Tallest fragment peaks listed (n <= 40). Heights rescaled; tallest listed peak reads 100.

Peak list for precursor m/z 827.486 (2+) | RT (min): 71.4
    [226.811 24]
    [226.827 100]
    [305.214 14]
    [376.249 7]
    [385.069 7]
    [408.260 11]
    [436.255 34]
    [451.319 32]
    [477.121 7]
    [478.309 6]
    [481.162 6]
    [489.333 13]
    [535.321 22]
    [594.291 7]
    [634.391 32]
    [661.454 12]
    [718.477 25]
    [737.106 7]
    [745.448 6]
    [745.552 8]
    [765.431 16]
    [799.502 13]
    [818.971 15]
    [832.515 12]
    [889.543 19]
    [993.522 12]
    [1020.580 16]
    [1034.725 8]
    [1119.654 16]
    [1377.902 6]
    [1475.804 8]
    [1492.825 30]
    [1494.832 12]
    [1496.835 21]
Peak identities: 451.319: y1 +K(+304.21), 661.454: y3 +PL, 718.477: y4 +G, 832.515: y5 +N, 889.543: y6 +G, 1020.580: y7 +M, 1119.654: y8 +V, 436.255: b1 +(+304.21)-M, 535.321: b2 +V, 634.391: b3 +V, 765.431: b4 +M, 993.522: b7 +GNG, 408.260: a1, 818.971: p-17(2+), 305.214: cleaved tag
Leading candidate: (+304.21)-MVVMGNGPLK(+304.21) [near certain]
PTMs: a TMTpro tag on the N-terminus and a TMTpro tag on K10
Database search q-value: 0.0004
Species: Bdellovibrio bacteriovorus
Observed mass: 1652.957 Da
Stretches of unproven order: P8-L9

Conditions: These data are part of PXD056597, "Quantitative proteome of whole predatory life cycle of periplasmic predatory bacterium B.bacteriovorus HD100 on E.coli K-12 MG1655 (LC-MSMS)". Species sampled: Bdellovibrio bacteriovorus HD100. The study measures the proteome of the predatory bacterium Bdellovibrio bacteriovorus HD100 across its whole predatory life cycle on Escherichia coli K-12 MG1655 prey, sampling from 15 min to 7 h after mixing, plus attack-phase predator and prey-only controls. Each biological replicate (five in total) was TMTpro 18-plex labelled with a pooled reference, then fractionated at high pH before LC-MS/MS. The digest was prepared with trypsin. Instrument: Orbitrap Fusion Lumos.